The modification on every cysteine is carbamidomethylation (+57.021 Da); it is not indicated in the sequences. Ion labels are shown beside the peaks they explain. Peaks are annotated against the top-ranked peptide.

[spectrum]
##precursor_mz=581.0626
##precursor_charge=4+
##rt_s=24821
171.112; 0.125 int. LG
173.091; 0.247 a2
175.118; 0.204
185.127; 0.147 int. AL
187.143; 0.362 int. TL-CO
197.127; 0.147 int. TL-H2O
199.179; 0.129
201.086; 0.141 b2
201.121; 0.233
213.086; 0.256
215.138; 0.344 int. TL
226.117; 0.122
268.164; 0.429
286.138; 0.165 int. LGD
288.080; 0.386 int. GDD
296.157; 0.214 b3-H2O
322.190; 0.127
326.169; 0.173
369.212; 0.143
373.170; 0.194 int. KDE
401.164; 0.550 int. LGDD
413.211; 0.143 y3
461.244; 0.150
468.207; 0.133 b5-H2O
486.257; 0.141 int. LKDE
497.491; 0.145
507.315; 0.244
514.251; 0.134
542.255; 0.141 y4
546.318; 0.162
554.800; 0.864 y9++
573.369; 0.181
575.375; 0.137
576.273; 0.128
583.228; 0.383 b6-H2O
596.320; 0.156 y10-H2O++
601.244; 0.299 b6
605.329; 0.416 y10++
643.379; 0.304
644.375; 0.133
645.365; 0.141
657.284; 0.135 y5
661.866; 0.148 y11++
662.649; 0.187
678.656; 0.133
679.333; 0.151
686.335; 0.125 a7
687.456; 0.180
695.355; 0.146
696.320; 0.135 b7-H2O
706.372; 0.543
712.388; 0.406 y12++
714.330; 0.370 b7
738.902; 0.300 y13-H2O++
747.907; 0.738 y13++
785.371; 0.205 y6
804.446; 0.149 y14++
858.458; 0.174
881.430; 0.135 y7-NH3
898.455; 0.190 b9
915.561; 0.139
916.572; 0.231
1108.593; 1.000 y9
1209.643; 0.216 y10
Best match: EALGDDIIATLTPLLKDEHEK
How sure: 99%
Elemental formula: C102H169N25O36
Calculated monoisotopic mass: 2320.2162 Da
Precursor mass error: +2.2 ppm
Bond coverage: 12 of 20
Observed mass: 2320.221 Da

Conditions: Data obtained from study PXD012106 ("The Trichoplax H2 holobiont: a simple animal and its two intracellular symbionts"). This sample is of Trichoplax sp. H2 origin. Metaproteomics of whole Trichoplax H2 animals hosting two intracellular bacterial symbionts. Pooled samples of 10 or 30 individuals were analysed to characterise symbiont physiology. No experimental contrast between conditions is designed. Proteins were proteolysed with trypsin. The spectra come from Q Exactive, and fragmentation was by HCD.